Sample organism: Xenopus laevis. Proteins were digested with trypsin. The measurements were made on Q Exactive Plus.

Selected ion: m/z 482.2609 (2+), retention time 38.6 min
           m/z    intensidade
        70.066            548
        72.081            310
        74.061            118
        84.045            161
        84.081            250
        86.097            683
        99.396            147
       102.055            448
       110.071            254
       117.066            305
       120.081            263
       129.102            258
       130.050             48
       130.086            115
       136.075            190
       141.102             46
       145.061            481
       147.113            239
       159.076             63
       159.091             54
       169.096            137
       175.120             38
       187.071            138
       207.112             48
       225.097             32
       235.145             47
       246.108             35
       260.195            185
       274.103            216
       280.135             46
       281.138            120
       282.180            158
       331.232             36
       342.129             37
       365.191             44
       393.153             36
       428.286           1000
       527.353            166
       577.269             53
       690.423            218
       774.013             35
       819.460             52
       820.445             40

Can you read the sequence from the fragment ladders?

The neutral mass of the precursor (m/z 482.2609, 2+) is 962.507 Da.

y ladder from the C-terminus, baseline water + proton = 19.018:
y1 147.113: +128.095 = K
y2 260.195: +113.082 = L/I
y3 331.232: +71.037 = A
y4 428.286: +97.054 = P
y5 527.353: +99.067 = V
y6 690.423: +163.070 = Y
y7 819.460: +129.037 = E
Taking the last y ion from MH+ leaves 144.05 = a gap that could be G + S

b ladder as read from the N-terminus, with a proton (1.007) as the base:
b2 145.061: +144.054 = a gap that could be G + S
b3 274.103: +129.042 = E

Partial sequence: (144.054 Da)EYVPALK. L is written for L/I.

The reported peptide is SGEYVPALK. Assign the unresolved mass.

Gap 144.054 -> SG (144.053)
Whole peptide: calculated 962.507 Da, measured 962.507.

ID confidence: near certain, 99%
Labelled peaks: 147.113 y1, 260.195 y2, 331.232 y3, 428.286 y4, 527.353 y5, 690.423 y6, 819.460 y7, 145.061 b2, 274.103 b3, 129.102 y1-H2O, 130.086 y1-NH3, 117.066 a2, 246.108 a3, 141.102 int PA-CO, 159.076 int GE-CO, 169.096 int PA, 187.071 int GE, 282.180 int PAL, 70.066 immonium P, 72.081 immonium V, 84.045 immonium E-H2O, 84.081 immonium K-NH3, 86.097 immonium L/I, 102.055 immonium E, 136.075 immonium Y